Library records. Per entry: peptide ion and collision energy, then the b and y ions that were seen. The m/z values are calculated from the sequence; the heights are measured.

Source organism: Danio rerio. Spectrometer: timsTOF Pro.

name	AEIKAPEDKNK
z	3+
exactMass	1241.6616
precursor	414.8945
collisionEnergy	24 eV
195.1290 ... 0.573 y3(2+)
261.1557 ... 0.760 y2
365.6901 ... 0.448 y6(2+)
389.2507 ... 0.573 y3
401.2087 ... 0.656 y7(2+)
442.2660 ... 0.094 b4
465.2562 ... 0.510 y8(2+)
504.2776 ... 1.000 y4
513.3031 ... 0.531 b5
521.7982 ... 0.542 y9(2+)
586.3195 ... 0.677 y10(2+)
610.3559 ... 0.188 b6
633.3203 ... 0.552 y5
730.3730 ... 0.688 y6
739.3985 ... 0.292 b7
801.4101 ... 0.604 y7
929.5051 ... 0.417 y8
1042.5891 ... 0.094 y9
$$$$

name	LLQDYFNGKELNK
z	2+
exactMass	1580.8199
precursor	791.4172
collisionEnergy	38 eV
227.1754 ... 0.519 b2
261.1557 ... 0.387 y2
355.2340 ... 0.283 b3
374.2398 ... 1.000 y3
470.2609 ... 0.255 b4
503.2824 ... 0.443 y4
631.3774 ... 0.085 y5
633.3243 ... 0.198 b5
688.3988 ... 0.349 y6
780.3926 ... 0.104 b6
802.4418 ... 0.528 y7
894.4356 ... 0.226 b7
949.5101 ... 0.085 y8
951.4570 ... 0.358 b8
1079.5520 ... 0.094 b9
1112.5735 ... 0.340 y9
1208.5946 ... 0.141 b10
1227.6005 ... 0.585 y10
1355.6591 ... 0.576 y11
$$$$

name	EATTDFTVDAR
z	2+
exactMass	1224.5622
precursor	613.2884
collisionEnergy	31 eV
201.0870 ... 0.061 b2
246.1561 ... 0.087 y2
302.1347 ... 0.074 b3
361.1830 ... 0.054 y3
403.1823 ... 0.037 b4
460.2514 ... 0.390 y4
518.2093 ... 0.048 b5
561.2991 ... 1.000 y5
665.2777 ... 0.083 b6
708.3675 ... 0.838 y6
823.3945 ... 0.811 y7
865.3938 ... 0.068 b8
924.4421 ... 0.396 y8
1025.4899 ... 0.107 y9
1096.5270 ... 0.026 y10
$$$$

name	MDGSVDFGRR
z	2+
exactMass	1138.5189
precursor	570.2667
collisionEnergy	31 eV
304.0962 ... 0.675 b3
388.2415 ... 1.000 y3
391.1282 ... 0.700 b4
490.1966 ... 0.575 b5
535.3099 ... 0.975 y4
605.2236 ... 0.900 b6
650.3369 ... 0.475 y5
749.4053 ... 0.800 y6
893.4588 ... 0.625 y8
965.4146 ... 0.250 b9
1008.4857 ... 0.775 y9
$$$$

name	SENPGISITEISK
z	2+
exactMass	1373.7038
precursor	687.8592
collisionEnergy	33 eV
331.1248 ... 1.000 b3
347.2289 ... 0.396 y3
476.2715 ... 0.125 y4
485.1991 ... 0.125 b5
577.3192 ... 0.229 y5
598.2831 ... 0.312 b6
685.3151 ... 0.333 b7
690.4033 ... 0.417 y6
777.4352 ... 0.281 y7
890.5193 ... 0.573 y8
947.5408 ... 0.198 y9
1044.5935 ... 0.115 y10
$$$$

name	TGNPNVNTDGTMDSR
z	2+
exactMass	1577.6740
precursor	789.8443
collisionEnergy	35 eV
262.1510 ... 0.435 y2
273.1194 ... 0.412 b3
370.1721 ... 0.424 b4
377.1779 ... 0.518 y3
484.2150 ... 1.000 b5
508.2184 ... 0.329 y4
583.2834 ... 0.612 b6
609.2661 ... 0.235 y5
666.2875 ... 0.447 y6
697.3264 ... 0.388 b7
781.3145 ... 0.529 y7
798.3741 ... 0.118 b8
882.3622 ... 0.624 y8
913.4010 ... 0.682 b9
996.4051 ... 0.447 y9
1095.4735 ... 0.577 y10
$$$$